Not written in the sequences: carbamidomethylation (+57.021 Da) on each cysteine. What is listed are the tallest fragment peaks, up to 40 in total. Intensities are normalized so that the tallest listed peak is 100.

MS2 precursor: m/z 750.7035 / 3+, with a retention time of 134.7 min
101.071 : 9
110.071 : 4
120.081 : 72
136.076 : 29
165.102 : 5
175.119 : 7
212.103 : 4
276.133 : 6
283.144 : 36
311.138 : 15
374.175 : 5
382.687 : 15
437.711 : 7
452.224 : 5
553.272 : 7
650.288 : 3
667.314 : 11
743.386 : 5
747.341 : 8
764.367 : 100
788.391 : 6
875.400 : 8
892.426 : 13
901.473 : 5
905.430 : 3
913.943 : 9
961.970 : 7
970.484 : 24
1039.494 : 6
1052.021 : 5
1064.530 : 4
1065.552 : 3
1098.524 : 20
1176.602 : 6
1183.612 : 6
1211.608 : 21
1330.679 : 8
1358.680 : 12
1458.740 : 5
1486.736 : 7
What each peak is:
175.119: y1+ +R
452.224: y3+ +YN
553.272: y4+ +T
667.314: y5+ +N
764.367: y6+ +P
382.687: y6++
892.426: y7+ +Q
1039.494: y8+ +F
913.943: y14++
970.484: y15++ +L
1052.021: y16++ +Y
311.138: b2+ +FY
743.386: b5+ +LYR
1098.524: b8+ +PEE
1211.608: b9+ +L
1358.680: b10+ +F
1486.736: b11+ +Q
650.288: y5-NH3+
747.341: y6-NH3+
374.175: y6-NH3++
875.400: y7-NH3+
437.711: y7-H2O++
905.430: y14-NH3++
961.970: y15-NH3++
283.144: a2+
1183.612: a9+
1330.679: a10+
1458.740: a11+
212.103: internal PN
276.133: internal FQ
101.071: imm. Q
120.081: imm. F
136.076: imm. Y
Proposed peptide: FYLYRPEELFQPNTYNR [0.99]
Modified residues: none | Elemental formula: C106H148N26O29 | Theoretical neutral mass: 2249.0906 Da | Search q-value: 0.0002 | Species: Aedes aegypti | Residues the ladder does not order: Y4-R5, P6-E8, Y15-N16

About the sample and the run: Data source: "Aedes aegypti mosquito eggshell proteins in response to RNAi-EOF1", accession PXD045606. Sample organism: Aedes aegypti aegypti. The sample: material: eggshell from mature ovarian follicles; extract: 6 M guanidine hydrochloride extraction, gel band; time: 4 days after blood meal. Digested with trypsin. The mass spectrometer used for acquisition was Q Exactive Plus.